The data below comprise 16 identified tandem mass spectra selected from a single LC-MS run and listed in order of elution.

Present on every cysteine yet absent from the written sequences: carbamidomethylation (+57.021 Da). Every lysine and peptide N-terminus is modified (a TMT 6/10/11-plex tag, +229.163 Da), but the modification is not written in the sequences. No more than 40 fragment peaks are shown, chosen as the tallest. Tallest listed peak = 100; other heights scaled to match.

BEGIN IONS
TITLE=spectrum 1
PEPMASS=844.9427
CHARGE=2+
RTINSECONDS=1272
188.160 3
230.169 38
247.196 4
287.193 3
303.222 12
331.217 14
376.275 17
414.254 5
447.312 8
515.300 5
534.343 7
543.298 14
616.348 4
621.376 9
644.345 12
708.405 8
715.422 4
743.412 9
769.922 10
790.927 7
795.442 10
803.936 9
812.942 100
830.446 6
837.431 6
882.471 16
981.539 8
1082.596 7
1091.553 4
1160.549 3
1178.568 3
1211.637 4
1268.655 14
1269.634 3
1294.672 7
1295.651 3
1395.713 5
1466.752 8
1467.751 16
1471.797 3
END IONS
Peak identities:
376.275  y(1)
447.312  y(2)
534.343  y(3)
621.376  y(4)
708.405  y(5)
795.442  y(6)
882.471  y(7)
981.539  y(8)
1082.596  y(9)
1211.637  y(10)
331.217  b(1)
1294.672  y(11)-64
414.254  b(2)-64
543.298  b(3)-64
644.345  b(4)-64
743.412  b(5)-64
830.446  b(6)-64
1178.568  b(10)-64
303.222  a(1)
812.942  prec-64(2+)
230.169  cleaved tag
Proposed sequence: TM(ox)ETVSSSSSAK
ID confidence: 99%
PTMs: oxidation on M2 | Elemental formula: C63[13C]8H123N15[15N]2O27S | Precursor mass error: +0.3 ppm | Share of listed intensity explained: 73% | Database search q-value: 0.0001 | Order not shown by the fragments: none

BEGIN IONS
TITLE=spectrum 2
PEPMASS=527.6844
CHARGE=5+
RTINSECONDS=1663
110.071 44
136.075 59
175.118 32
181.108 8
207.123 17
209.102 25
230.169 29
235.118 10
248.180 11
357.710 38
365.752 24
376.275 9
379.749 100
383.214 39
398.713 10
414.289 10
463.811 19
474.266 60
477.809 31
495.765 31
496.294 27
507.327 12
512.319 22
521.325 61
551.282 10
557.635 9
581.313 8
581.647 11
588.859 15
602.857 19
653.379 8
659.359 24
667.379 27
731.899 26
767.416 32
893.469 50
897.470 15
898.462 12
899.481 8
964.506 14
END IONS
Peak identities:
175.118  y(1)
383.214  y(3)
496.294  y(4)
659.359  y(5)
398.713  y(6)(2+)
893.469  y(7)
964.506  y(8)
551.282  y(9)(2+)
379.749  b(3)(2+)
477.809  b(5)(2+)
521.325  b(6)(2+)
602.857  b(7)(2+)
667.379  b(8)(2+)
731.899  b(9)(2+)
767.416  b(10)(2+)
557.635  b(11)(3+)
581.313  b(12)(3+)
512.319  b(6)-18(2+)
181.108  int AH-28
207.123  int PH-28
209.102  int AH
235.118  int PH
110.071  Imm-H
136.075  Imm-Y
230.169  cleaved tag
581.647  b(12)(3+) iso1
Proposed sequence: GNKPVSYEEAHAPHYIAHR
ID confidence: 99%
PTMs: only the fixed ones | Elemental formula: C113[13C]8H182N32[15N]2O32 | Precursor mass error: -0.5 ppm | Share of listed intensity explained: 73% | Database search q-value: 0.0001 | Order not shown by the fragments: G1-K3, P4-V5, A17-H18

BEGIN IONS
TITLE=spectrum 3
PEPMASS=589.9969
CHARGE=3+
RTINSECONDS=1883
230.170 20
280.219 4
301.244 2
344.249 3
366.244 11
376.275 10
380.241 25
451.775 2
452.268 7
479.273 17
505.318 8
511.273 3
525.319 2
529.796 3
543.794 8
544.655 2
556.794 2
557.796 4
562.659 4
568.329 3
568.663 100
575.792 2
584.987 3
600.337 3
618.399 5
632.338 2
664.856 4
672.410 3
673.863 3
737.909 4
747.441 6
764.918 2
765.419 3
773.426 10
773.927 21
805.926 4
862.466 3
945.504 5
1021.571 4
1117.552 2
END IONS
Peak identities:
376.275  y(1)
505.318  y(2)
618.399  y(3)
747.441  y(4)
862.466  y(5)
380.241  b(3)(2+)
511.273  b(5)(2+)
575.792  b(6)(2+)
632.338  b(7)(2+)
945.504  y(6)-64
1117.552  y(8)-64
568.663  prec-64(3+)
230.170  cleaved tag
Proposed sequence: KGDM(ox)DELEK
ID confidence: 99%
PTMs: oxidation on M4 | Elemental formula: C67[13C]12H133N14[15N]3O25S | Precursor mass error: -0.2 ppm | Share of listed intensity explained: 58% | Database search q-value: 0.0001 | Order not shown by the fragments: K1-D3

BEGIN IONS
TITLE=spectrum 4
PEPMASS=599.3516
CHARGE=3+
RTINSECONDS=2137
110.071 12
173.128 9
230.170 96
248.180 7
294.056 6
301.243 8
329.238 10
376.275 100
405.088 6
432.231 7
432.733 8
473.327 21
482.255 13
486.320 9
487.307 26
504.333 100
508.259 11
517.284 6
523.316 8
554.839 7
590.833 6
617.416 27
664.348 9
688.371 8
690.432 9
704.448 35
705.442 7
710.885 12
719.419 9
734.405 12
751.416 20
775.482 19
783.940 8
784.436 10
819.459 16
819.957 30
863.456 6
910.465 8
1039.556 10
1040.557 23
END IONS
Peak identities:
376.275  y(1)
751.416  y(4)
554.839  y(5)(2+)
734.405  y(8)(2+)
329.238  b(1)
688.371  b(4)
523.316  b(5)(2+)
710.885  b(8)(2+)
301.243  a(1)
230.170  cleaved tag
Proposed sequence: VTEEKPYDK
ID confidence: 98%
PTMs: only the fixed ones | Elemental formula: C73[13C]12H137N14[15N]3O24 | Precursor mass error: -0.4 ppm | Share of listed intensity explained: 37% | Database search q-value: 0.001 | Order not shown by the fragments: T2-E4, P6-D8

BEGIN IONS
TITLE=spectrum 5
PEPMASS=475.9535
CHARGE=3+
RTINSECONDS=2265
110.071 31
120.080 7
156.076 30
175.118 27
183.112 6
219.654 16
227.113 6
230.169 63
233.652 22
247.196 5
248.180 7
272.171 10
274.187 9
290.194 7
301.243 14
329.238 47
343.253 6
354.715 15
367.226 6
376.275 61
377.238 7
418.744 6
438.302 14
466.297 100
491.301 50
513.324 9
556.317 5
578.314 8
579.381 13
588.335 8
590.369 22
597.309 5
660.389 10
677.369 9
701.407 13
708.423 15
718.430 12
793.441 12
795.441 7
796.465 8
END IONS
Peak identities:
376.275  y(1)
491.301  y(2)
590.369  y(3)
718.430  y(4)
329.238  b(1)
466.297  b(2)
233.652  b(2)(2+)
579.381  b(3)
290.194  b(3)(2+)
708.423  b(4)
354.715  b(4)(2+)
418.744  b(5)(2+)
701.407  y(4)-17
301.243  a(1)
438.302  a(2)
110.071  Imm-H
230.169  cleaved tag
Proposed sequence: VHLEQVDK
ID confidence: 99%
PTMs: only the fixed ones | Elemental formula: C58[13C]8H110N14[15N]2O18 | Precursor mass error: -0.4 ppm | Share of listed intensity explained: 69% | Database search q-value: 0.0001 | Order not shown by the fragments: none

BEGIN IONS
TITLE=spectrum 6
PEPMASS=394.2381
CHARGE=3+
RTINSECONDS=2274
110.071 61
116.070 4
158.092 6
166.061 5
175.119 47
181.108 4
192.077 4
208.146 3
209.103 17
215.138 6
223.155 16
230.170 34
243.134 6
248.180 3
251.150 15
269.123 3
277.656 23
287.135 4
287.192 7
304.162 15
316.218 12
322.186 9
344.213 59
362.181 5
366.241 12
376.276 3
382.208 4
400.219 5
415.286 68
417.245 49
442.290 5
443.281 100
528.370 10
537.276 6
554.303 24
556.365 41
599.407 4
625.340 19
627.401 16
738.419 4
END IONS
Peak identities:
175.119  y(1)
304.162  y(2)
417.245  y(3)
554.303  y(4)
277.656  y(4)(2+)
625.340  y(5)
738.419  y(6)
287.192  b(1)
344.213  b(2)
443.281  b(3)
556.365  b(4)
627.401  b(5)
158.092  y(1)-17
287.135  y(2)-17
400.219  y(3)-17
537.276  y(4)-17
316.218  a(2)
415.286  a(3)
528.370  a(4)
599.407  a(5)
181.108  int AH-28
209.103  int AH
215.138  int LE-28
223.155  int HL-28
243.134  int LE
251.150  int HL
322.186  int LAH
110.071  Imm-H
230.170  cleaved tag
Proposed sequence: GGVLAHLER
ID confidence: 99%
PTMs: only the fixed ones | Elemental formula: C49[13C]4H90N15[15N]O14 | Precursor mass error: -0.2 ppm | Share of listed intensity explained: 93% | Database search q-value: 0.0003 | Order not shown by the fragments: none

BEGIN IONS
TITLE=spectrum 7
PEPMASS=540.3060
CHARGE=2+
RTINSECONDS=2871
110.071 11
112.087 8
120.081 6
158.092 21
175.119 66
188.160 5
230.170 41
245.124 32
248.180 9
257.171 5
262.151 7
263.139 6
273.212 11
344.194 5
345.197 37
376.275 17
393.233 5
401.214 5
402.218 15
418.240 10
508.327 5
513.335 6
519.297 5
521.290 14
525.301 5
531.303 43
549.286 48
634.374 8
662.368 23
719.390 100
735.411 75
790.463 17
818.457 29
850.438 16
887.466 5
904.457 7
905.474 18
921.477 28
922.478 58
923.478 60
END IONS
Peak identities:
175.119  y(1)
262.151  y(2)
418.240  y(4)
735.411  y(7)
345.197  b(1)
402.218  b(2)
549.286  b(3)
662.368  b(4)
719.390  b(5)
818.457  b(6)
158.092  y(1)-17
245.124  y(2)-17
344.194  y(3)-17
401.214  y(4)-17
521.290  a(3)
634.374  a(4)
790.463  a(6)
531.303  prec-18(2+)
112.087  Imm-R-17
120.081  Imm-F
230.170  cleaved tag
Proposed sequence: DGFLGVSR
ID confidence: 99%
PTMs: only the fixed ones | Elemental formula: C45[13C]4H79N12[15N]O14 | Precursor mass error: +0.0 ppm | Share of listed intensity explained: 68% | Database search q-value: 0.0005 | Order not shown by the fragments: none

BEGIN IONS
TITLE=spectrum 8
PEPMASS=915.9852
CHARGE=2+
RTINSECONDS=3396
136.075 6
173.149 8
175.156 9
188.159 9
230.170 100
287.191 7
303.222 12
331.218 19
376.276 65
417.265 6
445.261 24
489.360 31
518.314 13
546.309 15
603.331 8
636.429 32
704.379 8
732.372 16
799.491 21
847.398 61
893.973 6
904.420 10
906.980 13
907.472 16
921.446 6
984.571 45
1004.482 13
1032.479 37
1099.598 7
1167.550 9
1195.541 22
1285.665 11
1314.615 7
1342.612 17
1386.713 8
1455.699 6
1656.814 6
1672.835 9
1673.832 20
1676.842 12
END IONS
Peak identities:
376.276  y(1)
489.360  y(2)
636.429  y(3)
799.491  y(4)
984.571  y(6)
1099.598  y(7)
1285.665  y(9)
1386.713  y(10)
331.218  b(1)
445.261  b(2)
546.309  b(3)
603.331  b(4)
732.372  b(5)
847.398  b(6)
904.420  b(7)
1032.479  b(8)
1195.541  b(9)
1342.612  b(10)
1455.699  b(11)
303.222  a(1)
417.265  a(2)
518.314  a(3)
704.379  a(5)
1004.482  a(8)
1167.550  a(9)
1314.615  a(10)
906.980  prec-18(2+)
907.472  prec-17(2+)
136.075  Imm-Y
230.170  cleaved tag
Proposed sequence: TNTGEDGQYFLK
ID confidence: 99%
PTMs: only the fixed ones | Elemental formula: C76[13C]8H129N17[15N]2O26 | Precursor mass error: -0.4 ppm | Share of listed intensity explained: 87% | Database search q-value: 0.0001 | Order not shown by the fragments: none

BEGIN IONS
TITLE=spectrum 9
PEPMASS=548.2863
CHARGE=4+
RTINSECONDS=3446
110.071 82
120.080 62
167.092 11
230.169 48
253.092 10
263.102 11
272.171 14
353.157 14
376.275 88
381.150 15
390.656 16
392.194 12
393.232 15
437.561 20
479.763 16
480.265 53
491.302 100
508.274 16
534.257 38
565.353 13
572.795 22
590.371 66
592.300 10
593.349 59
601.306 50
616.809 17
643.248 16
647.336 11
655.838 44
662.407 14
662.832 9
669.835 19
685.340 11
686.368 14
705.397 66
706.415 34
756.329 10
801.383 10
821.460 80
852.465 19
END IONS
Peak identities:
376.275  y(1)
491.302  y(2)
590.371  y(3)
705.397  y(4)
852.465  y(5)
616.809  y(9)(2+)
685.340  y(10)(2+)
393.232  b(1)
480.265  b(2)
593.349  b(3)
821.460  b(5)
479.763  b(6)(2+)
508.274  b(7)(2+)
572.795  b(8)(2+)
601.306  b(9)(2+)
669.835  b(10)(2+)
534.257  b(12)(3+)
592.300  b(9)-18(2+)
565.353  a(3)
253.092  int DH
263.102  int FD
381.150  int HGEG
110.071  Imm-H
120.080  Imm-F
230.169  cleaved tag
Proposed sequence: YSLLDHGEGHFDVDK
ID confidence: 99%
PTMs: only the fixed ones | Elemental formula: C93[13C]8H150N22[15N]2O30 | Precursor mass error: +0.1 ppm | Share of listed intensity explained: 80% | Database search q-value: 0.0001 | Order not shown by the fragments: L4-D5

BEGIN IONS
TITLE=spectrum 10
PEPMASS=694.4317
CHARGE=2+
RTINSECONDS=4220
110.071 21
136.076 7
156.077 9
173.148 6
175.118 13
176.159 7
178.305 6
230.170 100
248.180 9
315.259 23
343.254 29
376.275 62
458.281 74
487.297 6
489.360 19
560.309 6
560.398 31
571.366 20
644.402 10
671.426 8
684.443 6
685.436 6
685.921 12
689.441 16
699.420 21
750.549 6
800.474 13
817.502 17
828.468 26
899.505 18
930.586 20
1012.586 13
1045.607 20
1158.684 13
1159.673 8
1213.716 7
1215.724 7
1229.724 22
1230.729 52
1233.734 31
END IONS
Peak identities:
376.275  y(1)
489.360  y(2)
560.398  y(3)
689.441  y(4)
817.502  y(5)
930.586  y(6)
1045.607  y(7)
343.254  b(1)
458.281  b(2)
571.366  b(3)
699.420  b(4)
828.468  b(5)
899.505  b(6)
1012.586  b(7)
671.426  y(4)-18
800.474  y(5)-17
315.259  a(1)
685.921  prec-17(2+)
230.170  cleaved tag
Proposed sequence: LDIQEALK
ID confidence: 99%
PTMs: only the fixed ones | Elemental formula: C57[13C]8H112N12[15N]2O18 | Precursor mass error: +0.0 ppm | Share of listed intensity explained: 68% | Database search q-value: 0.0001 | Order not shown by the fragments: none

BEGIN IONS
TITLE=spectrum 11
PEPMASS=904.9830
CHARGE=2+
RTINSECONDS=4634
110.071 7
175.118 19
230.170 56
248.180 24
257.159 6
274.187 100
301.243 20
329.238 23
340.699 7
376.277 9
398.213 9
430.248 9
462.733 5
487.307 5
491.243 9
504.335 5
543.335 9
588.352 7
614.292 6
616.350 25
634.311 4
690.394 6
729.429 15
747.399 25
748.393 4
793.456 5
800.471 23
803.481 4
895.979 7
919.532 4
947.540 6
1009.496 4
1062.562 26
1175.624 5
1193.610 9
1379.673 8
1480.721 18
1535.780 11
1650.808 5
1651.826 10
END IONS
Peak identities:
175.118  y(1)
274.187  y(2)
634.311  y(6)
747.399  y(7)
1009.496  y(9)
1193.610  y(11)
1379.673  y(13)
1480.721  y(14)
329.238  b(1)
487.307  b(3)
616.350  b(4)
729.429  b(5)
800.471  b(6)
947.540  b(7)
1062.562  b(8)
1535.780  b(13)
257.159  y(2)-17
301.243  a(1)
588.352  a(4)
895.979  prec-18(2+)
230.170  cleaved tag
Proposed sequence: VTGELAFDISSADVR
ID confidence: 99%
PTMs: only the fixed ones | Elemental formula: C76[13C]4H130N19[15N]O27 | Precursor mass error: -0.2 ppm | Share of listed intensity explained: 75% | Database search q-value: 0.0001 | Order not shown by the fragments: S10-D13

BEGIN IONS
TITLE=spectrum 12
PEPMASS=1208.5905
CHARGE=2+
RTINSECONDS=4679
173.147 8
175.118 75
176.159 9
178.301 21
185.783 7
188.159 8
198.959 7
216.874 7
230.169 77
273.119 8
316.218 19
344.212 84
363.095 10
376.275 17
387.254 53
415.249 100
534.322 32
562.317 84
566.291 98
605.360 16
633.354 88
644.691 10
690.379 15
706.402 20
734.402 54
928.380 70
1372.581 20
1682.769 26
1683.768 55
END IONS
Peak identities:
175.118  y(1)
566.291  y(4)
928.380  y(7)
1682.769  y(14)
344.212  b(1)
415.249  b(2)
562.317  b(3)
633.354  b(4)
734.402  b(5)
273.119  y(2)-17
316.218  a(1)
387.254  a(2)
534.322  a(3)
605.360  a(4)
706.402  a(5)
363.095  int DSC
230.169  cleaved tag
Proposed sequence: NAFATPTISLQDSCDYLDR
ID confidence: 90%
PTMs: only the fixed ones | Elemental formula: C101[13C]4H163N26[15N]O36S | Precursor mass error: +3.5 ppm | Share of listed intensity explained: 83% | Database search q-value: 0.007 | Order not shown by the fragments: P6-D12, S13-D15, Y16-D18

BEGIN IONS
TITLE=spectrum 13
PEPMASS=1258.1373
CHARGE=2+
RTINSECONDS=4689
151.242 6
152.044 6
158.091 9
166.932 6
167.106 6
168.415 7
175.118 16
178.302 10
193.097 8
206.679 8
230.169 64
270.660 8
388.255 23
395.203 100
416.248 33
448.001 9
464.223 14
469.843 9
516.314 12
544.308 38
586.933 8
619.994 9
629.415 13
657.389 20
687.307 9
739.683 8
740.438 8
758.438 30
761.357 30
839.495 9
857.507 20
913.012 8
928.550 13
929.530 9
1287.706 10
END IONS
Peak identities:
175.118  y(1)
395.203  y(3)
761.357  y(7)
416.248  b(1)
544.308  b(2)
657.389  b(3)
758.438  b(4)
857.507  b(5)
928.550  b(6)
158.091  y(1)-17
687.307  y(6)-17
839.495  b(5)-18
388.255  a(1)
516.314  a(2)
230.169  cleaved tag
Proposed sequence: WQLTVATEQPELEGPPDGYR
ID confidence: 90%
PTMs: only the fixed ones | Elemental formula: C110[13C]4H172N27[15N]O36 | Precursor mass error: +0.3 ppm | Share of listed intensity explained: 71% | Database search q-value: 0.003 | Order not shown by the fragments: T7-E13, G14-D17, G18-Y19

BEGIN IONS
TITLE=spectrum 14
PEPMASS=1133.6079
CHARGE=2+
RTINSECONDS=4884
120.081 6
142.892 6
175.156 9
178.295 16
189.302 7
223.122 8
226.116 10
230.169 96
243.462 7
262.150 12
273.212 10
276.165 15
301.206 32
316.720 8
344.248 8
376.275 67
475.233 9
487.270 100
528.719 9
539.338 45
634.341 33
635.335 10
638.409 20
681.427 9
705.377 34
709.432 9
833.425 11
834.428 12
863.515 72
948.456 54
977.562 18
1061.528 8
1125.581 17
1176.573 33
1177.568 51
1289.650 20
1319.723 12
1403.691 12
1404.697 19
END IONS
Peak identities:
376.275  y(1)
539.338  y(2)
638.409  y(3)
709.432  y(4)
863.515  y(6)
977.562  y(7)
301.206  b(1)
487.270  b(3)
634.341  b(4)
705.377  b(5)
833.425  b(6)
948.456  b(7)
1061.528  b(8)
1176.573  b(9)
1289.650  b(10)
1403.691  b(11)
273.212  a(1)
344.248  a(2)
226.116  int PGA
120.081  Imm-F
230.169  cleaved tag
1404.697  b(11) iso1
Proposed sequence: AADFAQDIDINPGAVYK
ID confidence: 99%
PTMs: only the fixed ones | Elemental formula: C97[13C]8H162N22[15N]2O31 | Precursor mass error: -1.5 ppm | Share of listed intensity explained: 77% | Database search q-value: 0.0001 | Order not shown by the fragments: A2-D3, P12-G13

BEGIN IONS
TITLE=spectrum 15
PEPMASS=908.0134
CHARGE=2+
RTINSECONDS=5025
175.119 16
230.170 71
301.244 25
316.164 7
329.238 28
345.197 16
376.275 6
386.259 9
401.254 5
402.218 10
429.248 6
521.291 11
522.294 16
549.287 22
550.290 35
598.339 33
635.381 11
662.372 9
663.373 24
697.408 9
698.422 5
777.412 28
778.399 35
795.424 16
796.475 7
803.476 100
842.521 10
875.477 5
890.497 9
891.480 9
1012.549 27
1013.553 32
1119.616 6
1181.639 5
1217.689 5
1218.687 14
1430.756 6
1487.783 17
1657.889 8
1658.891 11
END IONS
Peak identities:
175.119  y(1)
635.381  y(5)
803.476  y(7)
1217.689  y(11)
329.238  b(1)
386.259  b(2)
598.339  b(4)
697.408  b(5)
796.475  b(6)
1012.549  b(8)
301.244  a(1)
316.164  int PAF
429.248  int PAFL
230.170  cleaved tag
1013.553  b(8) iso1
Proposed sequence: VGPDVVTDPAFLVTR
ID confidence: 99%
PTMs: only the fixed ones | Elemental formula: C80[13C]4H136N19[15N]O24 | Precursor mass error: -1.0 ppm | Share of listed intensity explained: 53% | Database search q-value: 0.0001 | Order not shown by the fragments: P3-D4, T7-D8, P9-A10, F11-T14

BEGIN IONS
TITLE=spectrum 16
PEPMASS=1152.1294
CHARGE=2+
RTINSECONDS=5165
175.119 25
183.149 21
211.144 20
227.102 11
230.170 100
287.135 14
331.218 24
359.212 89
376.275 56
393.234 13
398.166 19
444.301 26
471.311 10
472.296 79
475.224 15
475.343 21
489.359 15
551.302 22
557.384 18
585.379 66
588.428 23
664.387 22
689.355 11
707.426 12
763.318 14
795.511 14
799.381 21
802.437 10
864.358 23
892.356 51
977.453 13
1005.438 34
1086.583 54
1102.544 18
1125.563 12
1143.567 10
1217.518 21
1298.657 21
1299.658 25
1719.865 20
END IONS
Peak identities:
376.275  y(1)
475.343  y(2)
588.428  y(3)
359.212  b(1)
472.296  b(2)
585.379  b(3)
795.511  b(5)
331.218  a(1)
444.301  a(2)
557.384  a(3)
230.170  cleaved tag
Proposed sequence: EILPLIEDSSNCDIVK
ID confidence: 90%
PTMs: only the fixed ones | Elemental formula: C95[13C]8H173N21[15N]2O33S | Precursor mass error: -2.3 ppm | Share of listed intensity explained: 47% | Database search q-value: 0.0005 | Order not shown by the fragments: P4-L5, I6-D13

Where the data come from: Species listed for the study: Homo sapiens and Mus musculus. Recorded for this sample: method: TMT isobaric labelling, high pH reversed-phase fractionation, nanoLC-MS/MS DDA; fraction: fraction 11. Protease: trypsin. Frag. method: HCD.